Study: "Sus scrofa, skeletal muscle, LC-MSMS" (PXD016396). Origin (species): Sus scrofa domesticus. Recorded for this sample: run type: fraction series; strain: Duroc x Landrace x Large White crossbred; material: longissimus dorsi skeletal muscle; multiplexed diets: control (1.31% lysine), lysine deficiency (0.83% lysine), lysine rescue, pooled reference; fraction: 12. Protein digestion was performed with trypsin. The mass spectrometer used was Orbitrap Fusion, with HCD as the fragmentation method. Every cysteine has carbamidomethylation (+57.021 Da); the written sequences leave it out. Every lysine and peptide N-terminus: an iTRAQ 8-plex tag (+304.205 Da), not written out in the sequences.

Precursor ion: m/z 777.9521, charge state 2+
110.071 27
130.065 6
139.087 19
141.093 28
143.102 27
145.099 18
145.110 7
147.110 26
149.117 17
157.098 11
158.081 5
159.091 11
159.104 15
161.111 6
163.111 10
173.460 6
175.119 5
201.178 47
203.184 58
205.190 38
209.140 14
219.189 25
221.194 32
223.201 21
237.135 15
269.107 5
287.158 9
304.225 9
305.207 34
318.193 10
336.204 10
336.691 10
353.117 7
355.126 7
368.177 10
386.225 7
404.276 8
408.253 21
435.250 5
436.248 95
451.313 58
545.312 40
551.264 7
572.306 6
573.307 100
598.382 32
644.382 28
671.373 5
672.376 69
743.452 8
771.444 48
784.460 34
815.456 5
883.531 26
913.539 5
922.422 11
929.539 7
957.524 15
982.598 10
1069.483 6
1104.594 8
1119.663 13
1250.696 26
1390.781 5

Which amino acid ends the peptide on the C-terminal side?
K, lysine.

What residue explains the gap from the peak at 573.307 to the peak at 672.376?
The peaks are 99.069 apart, matching valine (V) with residue mass 99.068.

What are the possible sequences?
MHVVWFK (0.99)

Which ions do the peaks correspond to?
573.307 (b2); 436.248 (b1); 672.376 (b3); 451.313 (y1); 771.444 (b4); 545.312 (a2); 784.460 (y3); 598.382 (y2); 644.382 (a3); 110.071 (imm H); 883.531 (y4); 408.253 (a1); 957.524 (b5); 237.135 (internal HV); 209.140 (internal HV-CO); 1119.663 (y6); 159.091 (imm W); 982.598 (y5); 1104.594 (b6); 743.452 (a4); 386.225 (b4(2+))

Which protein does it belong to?
Titin (A0A480SN35), residues 6377 to 6383 (other genes whose proteins hold it: 18).

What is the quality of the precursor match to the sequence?
The m/z should be 777.9574 in theory, so the error is -6.8 ppm.

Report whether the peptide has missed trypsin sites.
No.

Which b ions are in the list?
b1, b2, b3, b4, b5 and b6.